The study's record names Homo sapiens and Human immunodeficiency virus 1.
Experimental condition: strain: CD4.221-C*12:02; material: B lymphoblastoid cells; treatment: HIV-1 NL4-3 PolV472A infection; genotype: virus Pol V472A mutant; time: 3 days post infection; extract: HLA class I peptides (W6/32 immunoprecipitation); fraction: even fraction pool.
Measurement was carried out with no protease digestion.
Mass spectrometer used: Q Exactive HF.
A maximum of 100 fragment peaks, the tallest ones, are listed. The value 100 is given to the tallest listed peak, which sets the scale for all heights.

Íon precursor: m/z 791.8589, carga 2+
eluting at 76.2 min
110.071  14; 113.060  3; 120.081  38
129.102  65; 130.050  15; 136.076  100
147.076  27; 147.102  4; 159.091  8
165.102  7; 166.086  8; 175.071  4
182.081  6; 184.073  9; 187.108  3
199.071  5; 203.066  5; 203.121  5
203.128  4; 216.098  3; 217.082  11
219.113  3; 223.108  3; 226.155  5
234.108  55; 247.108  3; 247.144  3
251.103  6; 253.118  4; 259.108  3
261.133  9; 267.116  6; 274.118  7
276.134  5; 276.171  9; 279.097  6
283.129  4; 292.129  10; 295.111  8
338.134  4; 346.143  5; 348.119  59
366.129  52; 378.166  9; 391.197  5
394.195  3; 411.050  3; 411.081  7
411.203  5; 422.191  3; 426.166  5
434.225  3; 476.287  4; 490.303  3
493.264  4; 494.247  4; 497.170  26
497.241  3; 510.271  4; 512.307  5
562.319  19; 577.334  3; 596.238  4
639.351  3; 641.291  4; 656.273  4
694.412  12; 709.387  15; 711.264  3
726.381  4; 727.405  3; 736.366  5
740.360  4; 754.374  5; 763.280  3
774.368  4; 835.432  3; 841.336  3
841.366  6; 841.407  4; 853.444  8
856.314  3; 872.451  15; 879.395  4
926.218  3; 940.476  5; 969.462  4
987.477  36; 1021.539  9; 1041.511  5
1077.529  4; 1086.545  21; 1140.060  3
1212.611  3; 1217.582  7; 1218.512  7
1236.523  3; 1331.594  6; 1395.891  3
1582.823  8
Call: DSYMVDYFKSISQ (0.99)
Modified residues: none | Monoisotopic mass: 1581.7021 Da | Precursor mass error: +0.7 ppm | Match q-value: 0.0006 | Protein: NPC intracellular cholesterol transporter 1 (NPC1, O15118)
Matched peaks: {"120.081": "imm. F", "130.050": "y1-17", "136.076": "imm. Y", "147.076": "y1", "175.071": "a2", "203.066": "b2", "216.098": "y2-18", "217.082": "y2-17", "223.108": "SY-28 internal", "234.108": "y2", "251.103": "SY internal", "267.116": "YM-28 internal", "276.171": "FK internal", "279.097": "DY internal", "295.111": "YM internal", "338.134": "a3", "346.143": "MVD internal", "348.119": "b3-18", "366.129": "b3", "378.166": "VDY internal", "426.166": "DYF internal", "434.225": "y4", "476.287": "FKSI internal", "494.247": "y8^2", "497.170": "b4", "562.319": "y5", "596.238": "b5", "709.387": "y6", "711.264": "b6", "856.314": "b7-18", "872.451": "y7", "969.462": "y8-18", "987.477": "y8", "1086.545": "y9", "1217.582": "y10", "1218.512": "b10-18", "1236.523": "b10", "1331.594": "b11-18"}